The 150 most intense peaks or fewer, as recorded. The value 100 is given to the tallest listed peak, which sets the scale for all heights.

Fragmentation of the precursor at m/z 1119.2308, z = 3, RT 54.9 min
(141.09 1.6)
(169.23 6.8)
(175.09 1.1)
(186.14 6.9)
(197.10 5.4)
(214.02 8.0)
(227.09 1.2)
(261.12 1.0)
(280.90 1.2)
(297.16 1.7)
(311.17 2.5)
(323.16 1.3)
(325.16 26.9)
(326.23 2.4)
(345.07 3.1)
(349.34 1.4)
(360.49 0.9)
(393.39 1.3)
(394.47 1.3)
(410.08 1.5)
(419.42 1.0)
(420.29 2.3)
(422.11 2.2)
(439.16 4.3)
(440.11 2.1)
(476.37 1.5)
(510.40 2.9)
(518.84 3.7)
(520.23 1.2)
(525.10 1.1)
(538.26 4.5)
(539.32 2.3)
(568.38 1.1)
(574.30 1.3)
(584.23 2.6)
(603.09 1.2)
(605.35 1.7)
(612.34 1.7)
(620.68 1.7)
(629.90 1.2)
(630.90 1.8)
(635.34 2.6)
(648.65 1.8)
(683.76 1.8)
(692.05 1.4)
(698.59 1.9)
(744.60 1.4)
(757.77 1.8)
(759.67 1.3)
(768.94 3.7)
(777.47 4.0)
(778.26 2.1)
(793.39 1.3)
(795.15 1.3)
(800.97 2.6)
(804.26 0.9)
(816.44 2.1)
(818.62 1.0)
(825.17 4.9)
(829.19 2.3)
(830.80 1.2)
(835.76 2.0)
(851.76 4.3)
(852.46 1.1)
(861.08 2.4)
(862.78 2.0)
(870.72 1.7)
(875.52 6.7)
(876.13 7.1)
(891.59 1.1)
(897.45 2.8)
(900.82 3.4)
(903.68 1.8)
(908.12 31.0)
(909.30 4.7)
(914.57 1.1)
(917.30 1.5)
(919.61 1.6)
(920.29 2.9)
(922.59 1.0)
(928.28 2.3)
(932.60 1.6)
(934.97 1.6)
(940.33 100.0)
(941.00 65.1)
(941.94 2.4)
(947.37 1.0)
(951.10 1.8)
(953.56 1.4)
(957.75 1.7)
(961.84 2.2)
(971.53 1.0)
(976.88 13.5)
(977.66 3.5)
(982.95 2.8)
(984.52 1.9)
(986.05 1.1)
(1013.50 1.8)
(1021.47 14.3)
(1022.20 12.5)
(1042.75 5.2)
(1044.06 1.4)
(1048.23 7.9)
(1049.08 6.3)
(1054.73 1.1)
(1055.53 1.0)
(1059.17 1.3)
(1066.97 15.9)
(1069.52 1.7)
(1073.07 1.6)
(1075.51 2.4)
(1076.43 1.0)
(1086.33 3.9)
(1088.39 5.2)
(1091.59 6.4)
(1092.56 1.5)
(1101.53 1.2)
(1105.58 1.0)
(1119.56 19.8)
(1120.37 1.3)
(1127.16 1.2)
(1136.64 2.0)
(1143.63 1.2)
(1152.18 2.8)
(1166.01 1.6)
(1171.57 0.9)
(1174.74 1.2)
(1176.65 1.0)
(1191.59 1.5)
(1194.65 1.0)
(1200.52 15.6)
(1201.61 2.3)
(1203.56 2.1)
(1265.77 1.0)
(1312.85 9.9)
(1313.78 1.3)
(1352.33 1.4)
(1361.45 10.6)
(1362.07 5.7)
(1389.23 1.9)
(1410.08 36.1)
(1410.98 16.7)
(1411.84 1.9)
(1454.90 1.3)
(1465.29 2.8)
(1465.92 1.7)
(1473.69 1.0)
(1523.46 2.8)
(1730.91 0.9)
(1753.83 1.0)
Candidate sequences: {"NVPVQPPPQPMEPGAPAPGEGAETRPSVPAQPR": "90%"}
Chemical formula: C146H231N43O46S | Mass error: -2.2 ppm | Explained intensity: 44% | Backbone bonds with an ion: 9 of 32 | Precursor neutral mass: 3354.671 Da
Identified fragments:
a2: 186.14
b2-NH3: 197.10
b2: 214.02
b3: 311.17
y6-H2O++: 325.16
b5: 538.26
b6: 635.34
y16++: 825.17
y27+++: 908.12
y28+++: 940.33
y29-H2O+++: 976.88
y21++: 1021.47
y22++: 1086.33
y10-NH3: 1091.59
y10-NH3 iso1: 1092.56
y24++: 1200.52
y26++: 1312.85
y27++: 1361.45
y28++: 1410.08
y30++: 1523.46

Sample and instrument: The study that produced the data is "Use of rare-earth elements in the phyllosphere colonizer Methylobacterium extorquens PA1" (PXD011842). Sample source (organism): Methylorubrum extorquens PA1. Sample details: strain: PA1; material: bacterial cells. The protease used was trypsin. Mass spectrometer: Orbitrap Fusion. Fragmentation method: HCD. Low-resolution MS/MS; allow 0.5 m/z on fragment masses.